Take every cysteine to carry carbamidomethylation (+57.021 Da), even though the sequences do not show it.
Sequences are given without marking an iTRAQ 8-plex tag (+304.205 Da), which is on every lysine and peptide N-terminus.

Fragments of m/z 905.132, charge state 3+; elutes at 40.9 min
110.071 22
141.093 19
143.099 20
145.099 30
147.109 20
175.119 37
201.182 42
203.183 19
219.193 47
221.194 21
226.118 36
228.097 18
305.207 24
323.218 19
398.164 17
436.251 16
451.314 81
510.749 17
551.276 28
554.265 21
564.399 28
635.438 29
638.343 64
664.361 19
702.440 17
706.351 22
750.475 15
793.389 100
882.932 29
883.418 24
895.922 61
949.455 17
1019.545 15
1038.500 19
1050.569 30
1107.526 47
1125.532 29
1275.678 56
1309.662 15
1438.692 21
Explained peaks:
y1 +K: 451.314
y2 +L: 564.399
y3 +A: 635.438
y7: 1050.569
y9 +PQ: 1275.678
y9++: 638.343
b1 +M: 436.251
b2 +D: 551.276
b3 +L: 664.361
b7: 1038.500
b8 +S: 1125.532
b10 +LA: 1309.662
b11 +E: 1438.692
b6-H2O: 949.455
b8-H2O: 1107.526
internal-PQ: 226.118
internal-PQGD: 398.164
Best match: MDLESSASLAEPQGDQDALK
Estimated confidence: 0.99
Runners-up: n/a
Theoretical neutral mass: 2712.3737 Da; Matched intensity: 46%; Backbone bonds with an ion: 11 of 19; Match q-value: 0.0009; Taxon: Penaeus vannamei; Observed mass: 2712.374 Da

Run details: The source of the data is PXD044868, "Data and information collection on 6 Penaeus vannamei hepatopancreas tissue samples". The biological material was derived from Penaeus vannamei. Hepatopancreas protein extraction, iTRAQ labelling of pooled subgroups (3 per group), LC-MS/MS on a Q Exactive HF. Recorded for this sample: material: hepatopancreas; treatment: white spot syndrome virus infection; time: 12 h post infection. Protein digestion was performed with trypsin. Which instrument? Q Exactive HF.